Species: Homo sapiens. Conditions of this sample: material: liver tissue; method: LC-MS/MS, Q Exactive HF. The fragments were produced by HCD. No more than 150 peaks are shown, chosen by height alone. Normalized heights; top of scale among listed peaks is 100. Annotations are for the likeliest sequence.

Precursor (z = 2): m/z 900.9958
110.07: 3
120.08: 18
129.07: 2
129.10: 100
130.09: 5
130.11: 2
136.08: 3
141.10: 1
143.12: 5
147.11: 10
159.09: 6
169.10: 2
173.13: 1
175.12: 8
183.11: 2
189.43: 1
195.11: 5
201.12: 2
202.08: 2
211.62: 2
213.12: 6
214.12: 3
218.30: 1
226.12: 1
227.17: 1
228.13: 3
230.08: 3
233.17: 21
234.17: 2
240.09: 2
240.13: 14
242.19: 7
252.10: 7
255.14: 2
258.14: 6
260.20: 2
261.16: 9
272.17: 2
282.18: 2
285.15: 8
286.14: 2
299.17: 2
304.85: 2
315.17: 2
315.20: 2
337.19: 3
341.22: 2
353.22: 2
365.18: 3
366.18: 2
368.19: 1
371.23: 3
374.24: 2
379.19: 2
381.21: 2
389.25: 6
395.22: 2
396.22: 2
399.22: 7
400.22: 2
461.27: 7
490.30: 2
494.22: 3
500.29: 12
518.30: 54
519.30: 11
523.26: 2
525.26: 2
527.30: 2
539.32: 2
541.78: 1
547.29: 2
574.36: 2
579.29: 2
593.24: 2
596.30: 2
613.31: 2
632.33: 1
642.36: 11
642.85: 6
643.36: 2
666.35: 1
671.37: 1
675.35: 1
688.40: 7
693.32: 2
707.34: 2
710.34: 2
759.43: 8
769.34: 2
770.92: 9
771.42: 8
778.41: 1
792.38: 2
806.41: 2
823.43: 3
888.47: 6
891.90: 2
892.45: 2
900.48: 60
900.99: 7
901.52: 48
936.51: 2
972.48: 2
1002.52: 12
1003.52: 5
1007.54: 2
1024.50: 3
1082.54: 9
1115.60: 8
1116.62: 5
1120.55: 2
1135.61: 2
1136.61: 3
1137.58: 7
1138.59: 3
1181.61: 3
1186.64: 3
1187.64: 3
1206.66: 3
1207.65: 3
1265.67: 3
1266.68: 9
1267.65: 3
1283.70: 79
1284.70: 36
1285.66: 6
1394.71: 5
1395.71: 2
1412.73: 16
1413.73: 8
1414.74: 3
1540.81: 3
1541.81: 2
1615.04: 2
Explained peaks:
| m/z | ion |
|---|---|
| 120.08 | immonium F |
| 129.10 | y1-H2O |
| 130.09 | y1-NH3 |
| 130.11 | y1-H2O+i |
| 141.10 | int(PA-CO) |
| 147.11 | y1 |
| 169.10 | int(PA) |
| 173.13 | int(LS-CO) |
| 183.11 | int(LS-H2O) |
| 201.12 | int(LS) |
| 202.08 | int(SN) |
| 228.13 | int(LN) |
| 233.17 | a2 |
| 234.17 | a2+i |
| 240.13 | int(KE-H2O) |
| 242.19 | y2-H2O |
| 258.14 | int(KE) |
| 260.20 | y2 |
| 261.16 | b2 |
| 282.18 | int(PAL) |
| 299.17 | int(ALN) |
| 315.17 | int(NLS) |
| 353.22 | int(LKE-H2O) |
| 371.23 | int(LKE) |
| 374.24 | y3 |
| 389.25 | b3 |
| 396.22 | int(PALN) |
| 461.27 | y4 |
| 490.30 | a4 |
| 500.29 | b4-H2O |
| 518.30 | b4 |
| 519.30 | b4+i |
| 525.26 | int(PALNE) |
| 574.36 | y5 |
| 596.30 | int(PALNEA) |
| 642.36 | y12^2 |
| 642.85 | y12^2+i |
| 671.37 | y6-NH3 |
| 688.40 | y6 |
| 759.43 | y7 |
| 770.92 | y14^2 |
| 771.42 | y14^2+i |
| 888.47 | y8 |
| 1002.52 | y9 |
| 1003.52 | y9+i |
| 1115.60 | y10 |
| 1186.64 | y11 |
| 1187.64 | y11+i |
| 1283.70 | y12 |
| 1284.70 | y12+i |
| 1394.71 | y13-H2O |
| 1395.71 | y13-H2O+i |
| 1412.73 | y13 |
| 1413.73 | y13+i |
| 1414.74 | y13+2i |
Ranking:
1. FLKEPALNEANLSNLK, probability 99%
Mods: none | Chemical formula: C81H133N21O25 | Calculated mass: 1799.9781 Da | Matched intensity: 63% | Cleavages seen: 14 of 15 | Observed mass: 1799.977 Da | Order taken from the database: F1-L2